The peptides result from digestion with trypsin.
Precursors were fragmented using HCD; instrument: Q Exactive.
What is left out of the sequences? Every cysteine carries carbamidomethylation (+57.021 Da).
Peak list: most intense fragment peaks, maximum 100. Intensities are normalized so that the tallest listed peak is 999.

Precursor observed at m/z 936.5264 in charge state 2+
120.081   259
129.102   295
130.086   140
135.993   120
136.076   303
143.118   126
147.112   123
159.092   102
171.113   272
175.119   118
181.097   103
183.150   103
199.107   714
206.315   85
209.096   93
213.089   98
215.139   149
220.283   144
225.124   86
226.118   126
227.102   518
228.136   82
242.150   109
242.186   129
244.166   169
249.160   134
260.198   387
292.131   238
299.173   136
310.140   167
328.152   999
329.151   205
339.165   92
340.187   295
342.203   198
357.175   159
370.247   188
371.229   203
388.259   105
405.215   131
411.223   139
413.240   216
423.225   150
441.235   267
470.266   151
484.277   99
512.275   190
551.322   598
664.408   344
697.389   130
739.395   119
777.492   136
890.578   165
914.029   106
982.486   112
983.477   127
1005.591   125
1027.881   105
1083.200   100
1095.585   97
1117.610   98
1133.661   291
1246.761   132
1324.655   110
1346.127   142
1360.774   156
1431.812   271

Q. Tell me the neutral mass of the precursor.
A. M = (m/z − 1.00728) × 2 = 1871.038 Da.

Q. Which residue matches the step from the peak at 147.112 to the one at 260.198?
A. It works out to 113.086, which fits leucine or isoleucine (L/I) (residue mass 113.084).

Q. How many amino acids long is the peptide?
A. It has 16 residues.

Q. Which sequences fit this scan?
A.
1. TPEIANLQDLLIYQLK | 99%

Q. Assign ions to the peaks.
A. y1 = 147.11, y2 = 260.20, y3 = 388.26, y4 = 551.32, y5 = 664.41, y6 = 777.49, y7 = 890.58, y8 = 1005.59, y9 = 1133.66, y10 = 1246.76, y11 = 1360.77, y12 = 1431.81, b2 = 199.11, b3 = 328.15, b4 = 441.24, b5 = 512.28, b7 = 739.40, b9 = 982.49, b10 = 1095.59, y1-H2O = 129.10, y1-NH3 = 130.09, y2-H2O = 242.19, y3-H2O = 370.25, y3-NH3 = 371.23, b2-H2O = 181.10, b3-H2O = 310.14, b4-H2O = 423.23, a2 = 171.11, a4 = 413.24, a5 = 484.28, internal-PE = 227.10, internal-NL = 228.14, internal-LQ = 242.15, internal-YQ = 292.13, internal-IAN = 299.17, internal-PEI = 340.19, internal-DLL = 342.20, internal-LQD = 357.18, internal-IYQ = 405.22, internal-PEIA = 411.22, internal-LQDL = 470.27, imm. Y = 136.08

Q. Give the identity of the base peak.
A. The peak at m/z 328.152 is b3: the first 3 residues (TPE), charge 1+.

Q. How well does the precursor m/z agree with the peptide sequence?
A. That is an error of -1.2 ppm, since the calculated m/z is 936.5275.